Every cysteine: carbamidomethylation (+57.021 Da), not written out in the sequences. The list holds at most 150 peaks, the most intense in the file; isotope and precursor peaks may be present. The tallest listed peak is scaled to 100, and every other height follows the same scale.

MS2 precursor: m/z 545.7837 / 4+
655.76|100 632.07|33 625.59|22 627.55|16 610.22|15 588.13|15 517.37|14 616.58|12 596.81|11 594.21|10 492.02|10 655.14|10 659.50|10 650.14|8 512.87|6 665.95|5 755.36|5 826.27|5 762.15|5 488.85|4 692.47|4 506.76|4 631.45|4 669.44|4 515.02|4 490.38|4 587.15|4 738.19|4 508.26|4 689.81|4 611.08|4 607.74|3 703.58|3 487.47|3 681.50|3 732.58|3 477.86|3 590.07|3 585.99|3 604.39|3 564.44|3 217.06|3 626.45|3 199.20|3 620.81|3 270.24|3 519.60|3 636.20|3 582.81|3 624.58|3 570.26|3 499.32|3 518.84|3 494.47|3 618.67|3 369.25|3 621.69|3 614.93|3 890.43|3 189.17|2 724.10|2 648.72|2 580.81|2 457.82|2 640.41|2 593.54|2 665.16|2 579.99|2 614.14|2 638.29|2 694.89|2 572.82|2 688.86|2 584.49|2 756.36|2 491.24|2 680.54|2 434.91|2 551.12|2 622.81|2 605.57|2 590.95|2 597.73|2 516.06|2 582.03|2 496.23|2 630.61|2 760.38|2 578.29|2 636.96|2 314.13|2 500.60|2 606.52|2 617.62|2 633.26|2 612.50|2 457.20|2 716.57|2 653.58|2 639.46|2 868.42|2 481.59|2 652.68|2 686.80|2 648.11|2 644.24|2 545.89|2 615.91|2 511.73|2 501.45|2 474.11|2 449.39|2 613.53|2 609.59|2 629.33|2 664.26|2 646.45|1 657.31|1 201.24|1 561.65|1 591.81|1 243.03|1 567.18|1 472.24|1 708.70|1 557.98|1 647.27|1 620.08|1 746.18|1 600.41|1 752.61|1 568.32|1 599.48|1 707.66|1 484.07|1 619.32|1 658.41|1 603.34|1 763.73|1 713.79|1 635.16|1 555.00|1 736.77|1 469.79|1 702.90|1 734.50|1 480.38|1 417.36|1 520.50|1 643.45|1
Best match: DTALEKYKSYLLQHREW (firm, 99%)
Formula: C100H150N26O29
Calculated monoisotopic mass: 2179.1062 Da
Precursor mass error: -0.2 ppm
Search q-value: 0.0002
Organism: Schizosaccharomyces pombe
Order taken from the database: D1-T2, E5-L12, R15-E16
Marked peaks: 217.06 b2, 490.38 y3, 588.13 y13-H2O+++, 594.21 y13+++, 610.22 y4-NH3, 611.08 y4-NH3 isotope, 616.58 y9++ or b15+++, 627.55 y4, 632.07 y14+++, 655.76 y15+++, 659.50 b16+++, 755.36 y5, 756.36 y5 isotope

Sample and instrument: Sample organism: Schizosaccharomyces pombe OY26. Recorded for this sample: strain: oy26; material: whole cell lysate; extract: in-gel digest with AspN. Enzyme: Asp-N. Peptides were fragmented with CID and the spectra were recorded on LTQ Orbitrap Elite. MS2 resolution: low (0.5 m/z tolerance).